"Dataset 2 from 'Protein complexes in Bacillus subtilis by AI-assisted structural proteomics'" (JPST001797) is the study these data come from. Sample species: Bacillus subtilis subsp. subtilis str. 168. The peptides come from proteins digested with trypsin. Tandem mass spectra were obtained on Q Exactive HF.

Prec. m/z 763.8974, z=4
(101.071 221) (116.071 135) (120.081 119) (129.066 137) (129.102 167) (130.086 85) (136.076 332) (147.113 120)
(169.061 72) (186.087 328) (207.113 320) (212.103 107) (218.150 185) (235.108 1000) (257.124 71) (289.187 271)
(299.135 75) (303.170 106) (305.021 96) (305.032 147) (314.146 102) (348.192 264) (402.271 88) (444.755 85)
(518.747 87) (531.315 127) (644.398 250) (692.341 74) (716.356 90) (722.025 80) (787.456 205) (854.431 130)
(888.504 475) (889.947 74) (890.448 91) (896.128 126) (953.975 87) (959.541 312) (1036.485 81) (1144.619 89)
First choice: YALPNSEVM[+15.9949]IHQPLGGAQGQATEIEIAAK [0.90]
Mods: oxidation on M9
Elemental formula: C133H214N36O44S
Calculated monoisotopic mass: 3051.5335 Da
Mass error: +8.8 ppm
Matched intensity: 61%
Cleavages seen: 8 of 28
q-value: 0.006
Measured neutral mass: 3051.560 Da
Order not fixed by the main ion series: Y1-A2, P4-E23
Peak annotations: 101.07 Imm-Q; 129.07 int. GA; 129.10 y1-H2O; 130.09 y1-NH3; 136.08 Imm-Y; 147.11 y1; 186.09 int. QG; 207.11 a2; 212.10 int. PN; 218.15 y2; 235.11 b2; 257.12 int. GAQ; 289.19 y3; 299.14 int. PNS; 314.15 int. QGQ; 348.19 b3; 402.27 y4; 531.32 y5; 644.40 y6